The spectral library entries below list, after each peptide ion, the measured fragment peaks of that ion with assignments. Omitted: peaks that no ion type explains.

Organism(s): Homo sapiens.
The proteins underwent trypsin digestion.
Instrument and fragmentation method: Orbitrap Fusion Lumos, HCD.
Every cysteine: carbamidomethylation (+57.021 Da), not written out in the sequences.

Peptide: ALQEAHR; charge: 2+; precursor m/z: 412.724
101.071, 26 <imm Q>; 102.055, 15 <imm E>; 110.072, 100 <imm H>; 157.134, 58 <a2>; 175.120, 81 <y1>; 311.658, 17 <y5-H2O++>; 312.151, 18 <y5-NH3++>; 383.217, 24 <y3>;
512.260, 41 <y4>; 623.294, 24 <y5-NH3>; 640.318, 53 <y5>
Chance of being right: 0.95

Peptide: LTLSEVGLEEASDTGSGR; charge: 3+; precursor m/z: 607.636
171.114, 7 <int. GL>; 175.120, 10 <y1>; 187.145, 23 <a2>; 197.129, 9 <b2-H2O>; 201.124, 8 <int. LS>; 215.140, 24 <b2>; 217.083, 9 <int. SE>; 241.083, 10 <int. EE-H2O>;
259.094, 15 <int. EE>; 310.214, 10 <b3-H2O>; 319.174, 9 <y3>; 331.151, 6 <y7-H2O++>; 376.196, 44 <y4>; 477.244, 82 <y5>; 526.290, 7 <b5-H2O>; 544.299, 7 <b5>;
574.262, 8 <y6-H2O>; 592.272, 50 <y6>; 625.359, 7 <b6-H2O>; 661.293, 13 <y7-H2O>; 679.304, 100 <y7>; 682.380, 16 <b7-H2O>; 700.391, 14 <b7>; 732.331, 11 <y8-H2O>;
750.341, 59 <y8>; 795.460, 8 <b8-H2O>; 813.471, 7 <b8>; 861.378, 18 <y9-H2O>; 879.384, 42 <y9>; 990.416, 13 <y10-H2O>; 1008.426, 23 <y10>; 1160.518, 7 <y12-H2O>;
1178.530, 13 <y12>
Chance of being right: 0.99